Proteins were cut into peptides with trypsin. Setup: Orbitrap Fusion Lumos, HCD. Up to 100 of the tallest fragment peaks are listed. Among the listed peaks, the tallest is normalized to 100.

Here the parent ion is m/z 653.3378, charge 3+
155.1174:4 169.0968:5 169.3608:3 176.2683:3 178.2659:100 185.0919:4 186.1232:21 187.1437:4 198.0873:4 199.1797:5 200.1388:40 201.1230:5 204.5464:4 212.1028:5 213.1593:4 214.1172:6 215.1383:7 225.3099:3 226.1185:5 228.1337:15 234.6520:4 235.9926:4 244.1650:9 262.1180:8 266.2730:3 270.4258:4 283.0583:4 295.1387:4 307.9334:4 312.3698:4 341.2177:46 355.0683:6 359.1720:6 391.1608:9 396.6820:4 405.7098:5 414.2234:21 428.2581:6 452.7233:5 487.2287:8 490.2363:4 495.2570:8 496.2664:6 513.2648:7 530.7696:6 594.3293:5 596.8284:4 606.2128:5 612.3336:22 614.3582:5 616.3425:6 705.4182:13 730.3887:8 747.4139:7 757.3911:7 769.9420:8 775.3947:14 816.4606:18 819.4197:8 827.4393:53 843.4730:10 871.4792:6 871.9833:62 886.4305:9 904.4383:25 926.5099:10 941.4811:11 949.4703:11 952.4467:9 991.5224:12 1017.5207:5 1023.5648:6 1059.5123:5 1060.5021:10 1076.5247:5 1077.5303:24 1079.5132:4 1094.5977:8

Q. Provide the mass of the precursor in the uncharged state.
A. A neutral mass of 1956.992 Da follows from (m/z − 1.00728) × 3.

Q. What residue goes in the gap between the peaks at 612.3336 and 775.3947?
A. Difference 163.0611, in line with tyrosine (Y) (residue mass 163.0633).

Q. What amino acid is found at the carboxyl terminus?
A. Lysine, i.e. K.

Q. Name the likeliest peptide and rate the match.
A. SPAGSIVYELNPNFQPPK
How sure: near certain

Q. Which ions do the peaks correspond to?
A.
* 244.1650 = y2
* 341.2177 = y3
* 616.3425 = y5
* 730.3887 = y6
* 827.4393 = y7
* 414.2234 = y7^2+
* 941.4811 = y8
* 185.0919 = b2
* 513.2648 = b6
* 612.3336 = b7
* 775.3947 = b8
* 904.4383 = b9
* 1017.5207 = b10
* 405.7098 = y7-NH3^2+
* 295.1387 = b4-H2O
* 495.2570 = b6-H2O
* 757.3911 = b8-H2O
* 886.4305 = b9-H2O
* 228.1337 = a3
* 226.1185 = internal-PAG
* 359.1720 = internal-PNF
* 487.2287 = internal-PNFQ

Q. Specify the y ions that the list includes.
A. y2, y3, y5, y6, y7 and y8.

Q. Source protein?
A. Asparagine--tRNA ligase, cytoplasmic (NARS1, A0A2I3LUD7, Papio anubis), residues 378 to 395.